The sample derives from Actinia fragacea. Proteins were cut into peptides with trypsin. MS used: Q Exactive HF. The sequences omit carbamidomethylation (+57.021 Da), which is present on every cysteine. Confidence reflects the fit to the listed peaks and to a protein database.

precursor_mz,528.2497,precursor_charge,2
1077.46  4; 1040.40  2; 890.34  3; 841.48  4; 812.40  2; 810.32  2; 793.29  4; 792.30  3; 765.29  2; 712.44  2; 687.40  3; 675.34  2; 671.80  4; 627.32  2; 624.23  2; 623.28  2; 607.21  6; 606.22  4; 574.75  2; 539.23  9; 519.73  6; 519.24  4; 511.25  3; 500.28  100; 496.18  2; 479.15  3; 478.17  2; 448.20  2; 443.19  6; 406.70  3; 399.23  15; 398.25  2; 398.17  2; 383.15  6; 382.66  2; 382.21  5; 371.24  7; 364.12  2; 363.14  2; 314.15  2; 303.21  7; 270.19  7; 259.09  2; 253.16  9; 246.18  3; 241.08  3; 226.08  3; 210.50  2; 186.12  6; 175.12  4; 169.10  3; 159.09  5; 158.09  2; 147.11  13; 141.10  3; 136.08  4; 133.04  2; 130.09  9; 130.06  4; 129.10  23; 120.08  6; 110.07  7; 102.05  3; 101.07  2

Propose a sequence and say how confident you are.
{"QDHDQWVK": 0.99}

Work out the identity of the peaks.
101.07 is a1; 110.07 is imm. H; 129.10 is y1-H2O; 130.09 is y1-NH3; 147.11 is y1; 159.09 is imm. W; 226.08 is b2-H2O; 246.18 is y2; 363.14 is b3-H2O; 364.12 is b3-NH3; 406.70 is y6++; 478.17 is b4-H2O; 479.15 is b4-NH3; 496.18 is b4; 519.24 is precursor-H2O++; 519.73 is precursor-NH3++; 606.22 is b5-H2O; 607.21 is b5-NH3; 624.23 is b5; 675.34 is y5; 792.30 is b6-H2O; 793.29 is b6-NH3; 810.32 is b6; 812.40 is y6

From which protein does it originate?
Uncharacterized protein LOC116303695 (LOC116303695, A0A6P8IRZ1, Actinia tenebrosa), residues 123 to 130.

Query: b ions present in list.
b4, b5 and b6.

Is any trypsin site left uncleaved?
No, none.

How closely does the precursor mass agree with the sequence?
The deviation from the calculated m/z of 528.2489 is +1.6 ppm.